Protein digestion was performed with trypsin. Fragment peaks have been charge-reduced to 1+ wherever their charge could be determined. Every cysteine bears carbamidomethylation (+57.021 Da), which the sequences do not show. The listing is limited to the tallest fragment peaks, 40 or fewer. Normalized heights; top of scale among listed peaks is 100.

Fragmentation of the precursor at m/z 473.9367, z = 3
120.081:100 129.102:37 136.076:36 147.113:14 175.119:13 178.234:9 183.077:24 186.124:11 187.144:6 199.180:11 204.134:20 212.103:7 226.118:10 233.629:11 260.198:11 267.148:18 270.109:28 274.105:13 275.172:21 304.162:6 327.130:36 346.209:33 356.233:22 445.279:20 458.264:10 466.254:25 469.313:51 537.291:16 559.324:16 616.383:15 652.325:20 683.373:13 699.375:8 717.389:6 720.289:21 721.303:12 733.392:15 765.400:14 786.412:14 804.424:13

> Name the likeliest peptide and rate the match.
KNILFSGTNVAAGK (confident)

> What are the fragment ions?
120.081 = immonium F | 129.102 = y1-H2O | 147.113 = y1 | 186.124 = y2-H2O | 204.134 = y2 | 226.118 = b2-NH3 | 275.172 = y3 | 346.209 = y4 | 356.233 = b3 | 445.279 = y5 | 469.313 = b4 | 559.324 = y6 | 616.383 = b5 | 699.375 = y8-H2O | 717.389 = y8 | 786.412 = y9-H2O | 804.424 = y9

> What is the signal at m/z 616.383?
The m/z 616.383 peak is b5, meaning the first 5 residues (KNILF), charge 1+.